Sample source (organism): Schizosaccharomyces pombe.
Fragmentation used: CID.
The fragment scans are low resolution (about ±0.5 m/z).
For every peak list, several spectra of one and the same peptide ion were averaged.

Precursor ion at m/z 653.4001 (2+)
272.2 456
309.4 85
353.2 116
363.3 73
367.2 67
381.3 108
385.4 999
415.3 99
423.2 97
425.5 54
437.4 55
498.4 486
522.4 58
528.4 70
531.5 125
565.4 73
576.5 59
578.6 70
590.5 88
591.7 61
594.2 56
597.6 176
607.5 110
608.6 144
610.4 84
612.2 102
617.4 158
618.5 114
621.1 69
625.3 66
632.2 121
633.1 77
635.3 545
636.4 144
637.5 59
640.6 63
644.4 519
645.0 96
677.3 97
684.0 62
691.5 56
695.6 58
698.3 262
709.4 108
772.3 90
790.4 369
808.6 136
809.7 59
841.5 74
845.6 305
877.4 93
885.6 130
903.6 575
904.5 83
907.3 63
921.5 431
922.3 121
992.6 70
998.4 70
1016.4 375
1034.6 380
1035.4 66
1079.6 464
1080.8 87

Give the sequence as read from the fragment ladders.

The precursor is at m/z 653.4001, its charge is 2+, and its neutral mass is 1304.786 Da.

y ions, from the C-terminus, starting at water plus a proton (19.018):
y2 272.2: +253.2 = a gap, perhaps P + R
y3 385.4: +113.2 = L/I
y4 498.4: +113.0 = L/I
y5 597.6: +99.2 = V
y6 698.3: +100.7 = T
y7 845.6: +147.3 = F
y8 992.6: +147.0 = F
y9 1079.6: +87.0 = S
From the last y ion up to MH+: 226.2 = a gap, perhaps E + P, or L/I + L/I

b ladder from the N-terminus, baseline proton = 1.007:
b? 608.6: +607.6 = a gap, not read here
b? 709.4: +100.8 = T
b? 808.6: +99.2 = V
b? 921.5: +112.9 = L/I
b? 1034.6: +113.1 = L/I
What is left from the last b ion to MH+ less water: 253.2 = a gap, perhaps P + R

Sequence with mass gaps: [226.2]SFFTVLL[253.2]. L is written for L/I.

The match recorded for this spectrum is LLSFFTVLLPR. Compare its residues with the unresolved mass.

226.2 Da is LL, whose residues add up to 226.168.
253.2 Da is PR, whose residues add up to 253.154.
The whole peptide comes to 1304.786 Da, against 1304.786 measured.

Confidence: confident, 99%
Fragment ions: 272.2 = y2; 385.4 = y3; 498.4 = y4; 597.6 = y5; 698.3 = y6; 845.6 = y7; 992.6 = y8; 1079.6 = y9; 608.6 = b5; 709.4 = b6; 808.6 = b7; 921.5 = b8; 1034.6 = b9; 367.2 = y3-H2O; 590.5 = b5-H2O; 691.5 = b6-H2O; 903.6 = b8-H2O; 644.4 = p-H2O 2+; 809.7 = b7 13C; 904.5 = b8-H2O 13C; 1035.4 = b9 13C